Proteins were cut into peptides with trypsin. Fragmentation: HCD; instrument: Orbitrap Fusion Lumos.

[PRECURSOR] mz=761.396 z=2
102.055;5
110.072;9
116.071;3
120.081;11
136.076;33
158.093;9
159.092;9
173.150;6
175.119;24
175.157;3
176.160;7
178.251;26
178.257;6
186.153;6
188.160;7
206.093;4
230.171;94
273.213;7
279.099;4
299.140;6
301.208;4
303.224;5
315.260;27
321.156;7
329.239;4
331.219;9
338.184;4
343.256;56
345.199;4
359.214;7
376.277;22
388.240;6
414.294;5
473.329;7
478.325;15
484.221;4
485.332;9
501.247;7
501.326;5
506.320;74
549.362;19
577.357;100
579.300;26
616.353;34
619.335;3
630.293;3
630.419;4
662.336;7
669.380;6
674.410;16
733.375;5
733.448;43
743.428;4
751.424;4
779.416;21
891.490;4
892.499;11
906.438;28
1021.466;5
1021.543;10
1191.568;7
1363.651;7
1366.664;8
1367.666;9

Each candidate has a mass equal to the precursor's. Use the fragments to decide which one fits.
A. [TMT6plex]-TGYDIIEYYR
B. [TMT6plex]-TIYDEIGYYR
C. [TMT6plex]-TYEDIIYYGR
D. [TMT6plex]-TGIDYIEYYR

It's D: [TMT6plex]-TGIDYIEYYR.

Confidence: very high
Peak identities:
ion	m/z
imm E	102.055
imm Y	136.076
y(1)-17	158.093
y(1)	175.119
cleaved tag	230.171
a(1)	303.224
y(2)-17	321.156
b(1)	331.219
y(2)	338.184
b(2)	388.240
a(3)	473.329
y(3)-17	484.221
y(3)	501.247
b(3)	501.326
b(4)	616.353
y(4)	630.293
a(5)	751.424
b(5)	779.416
b(6)	892.499
y(6)	906.438
y(7)	1021.466
b(7)	1021.543
y(9)	1191.568